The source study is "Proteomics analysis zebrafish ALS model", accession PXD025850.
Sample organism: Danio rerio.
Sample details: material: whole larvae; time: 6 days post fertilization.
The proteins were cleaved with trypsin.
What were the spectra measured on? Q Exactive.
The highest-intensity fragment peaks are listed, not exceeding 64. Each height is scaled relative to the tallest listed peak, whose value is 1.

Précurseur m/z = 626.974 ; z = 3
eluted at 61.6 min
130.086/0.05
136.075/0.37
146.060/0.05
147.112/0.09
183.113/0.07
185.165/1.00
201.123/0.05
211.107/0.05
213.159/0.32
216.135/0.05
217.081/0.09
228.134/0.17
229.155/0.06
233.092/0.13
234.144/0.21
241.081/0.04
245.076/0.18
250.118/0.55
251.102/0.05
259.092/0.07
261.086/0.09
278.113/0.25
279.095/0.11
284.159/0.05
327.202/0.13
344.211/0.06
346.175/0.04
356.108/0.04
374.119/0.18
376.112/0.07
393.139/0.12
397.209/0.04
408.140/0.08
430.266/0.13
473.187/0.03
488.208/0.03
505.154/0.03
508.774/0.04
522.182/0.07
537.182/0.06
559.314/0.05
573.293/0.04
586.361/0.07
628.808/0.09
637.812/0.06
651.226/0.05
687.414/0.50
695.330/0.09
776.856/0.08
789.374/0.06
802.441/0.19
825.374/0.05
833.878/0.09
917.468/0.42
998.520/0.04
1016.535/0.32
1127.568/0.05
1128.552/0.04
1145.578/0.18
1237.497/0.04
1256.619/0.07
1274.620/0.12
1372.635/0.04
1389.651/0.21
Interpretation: VLNYDEEVDDTRPVSK
Reliability: very strong
Modifications: none | Theoretical neutral mass: 1877.9007 Da | Bonds covered: 13 of 15 | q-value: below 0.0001 | Protein: Titin isoform X1 (ttn.1, A0AC58GHJ4) | Observed mass: 1877.900 Da | Residues the ladder does not order: V1-L2, P13-V14
Ion assignments: {"185.165": "a2+", "250.118": "int NY-CO", "687.414": "y6+", "917.468": "y8+", "136.075": "Imm-Y", "1016.535": "y9+", "213.159": "b2+", "278.113": "int NY", "1389.651": "y12+", "234.144": "y2+", "802.441": "y7+", "1145.578": "y10+", "374.119": "int DEE", "245.076": "int DE", "228.134": "int LN", "327.202": "b3+", "430.266": "y4+", "1274.620": "y11+", "393.139": "int NYD", "279.095": "int YD", "147.112": "y1+", "217.081": "int DT", "833.878": "y14++", "695.330": "y12++", "628.808": "y11-H2O++", "408.140": "int YDE", "776.856": "y13++", "259.092": "int EE", "1256.619": "y11-H2O+", "522.182": "int NYDE", "586.361": "y5+", "637.812": "y11++", "537.182": "int YDEE", "344.211": "y6++", "130.086": "y1-NH3+", "251.102": "int YD-CO", "825.374": "y14-NH3++", "1127.568": "y10-H2O+", "284.159": "int PVS", "216.135": "y2-H2O+", "508.774": "y9++", "241.081": "int EE-H2O", "573.293": "y10++", "998.520": "y9-H2O+", "1128.552": "y10-NH3+", "356.108": "int DEE-H2O", "473.187": "int DEEV", "488.208": "int DDTR"}